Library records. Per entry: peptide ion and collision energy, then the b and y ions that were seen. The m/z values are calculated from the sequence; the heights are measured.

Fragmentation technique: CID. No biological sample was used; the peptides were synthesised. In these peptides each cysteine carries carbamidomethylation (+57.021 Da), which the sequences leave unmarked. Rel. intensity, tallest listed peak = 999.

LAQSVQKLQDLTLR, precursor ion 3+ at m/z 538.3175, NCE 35
175.119	46	y1
185.128	93	b2
251.671	12	y4++
288.203	46	y2
309.184	12	y5++
313.187	105	b3
373.214	81	y6++
378.224	35	b7++
389.251	197	y3
400.219	70	b4
429.756	58	y7++
434.766	163	b8++
493.803	209	y8++
498.795	255	b9++
499.287	430	b5
502.335	186	y4
556.309	116	b10++
557.833	860	y9++
607.367	453	y10++
612.851	70	b11++
617.362	453	y5
627.346	70	b6
650.883	767	y11++
663.375	46	b12++
714.912	999	y12++
719.917	23	b13++
745.420	244	y6
750.431	348	y13++
755.441	81	b7
858.504	23	y7
868.525	58	b8

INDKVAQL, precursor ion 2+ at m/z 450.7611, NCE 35
132.102	54	y1
228.134	226	b2
260.160	118	y2
321.184	21	b6++
331.198	86	y3
337.198	21	y6++
343.161	75	b3
385.214	999	b7++
394.219	172	y7++
430.266	97	y4
471.256	75	b4
558.361	64	y5
570.325	129	b5
641.362	290	b6
673.388	548	y6
769.420	408	b7
787.431	150	y7

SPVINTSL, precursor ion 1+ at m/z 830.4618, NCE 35
284.160	240	b3
320.182	40	y3
397.245	400	b4
434.225	110	y4
511.287	549	b5
547.309	330	y5
612.335	999	b6
646.377	210	y6
699.367	470	b7
743.430	20	y7

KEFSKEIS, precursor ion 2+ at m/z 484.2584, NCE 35
219.134	51	y2
258.145	51	b2
375.195	51	b6++
405.213	126	b3
431.737	999	b7++
476.271	303	y4
492.245	38	b4
563.304	63	y5
620.340	89	b5
710.372	354	y6
749.383	89	b6
839.415	506	y7
862.467	51	b7

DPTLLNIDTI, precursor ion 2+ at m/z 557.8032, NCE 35
233.150	70	y2
314.135	50	b3
348.177	120	y3
427.219	200	b4
461.261	80	y4
540.303	999	b5
575.304	170	y5
654.346	140	b6
688.388	50	y6
767.430	310	b7
801.472	10	y7
882.457	150	b8
983.504	300	b9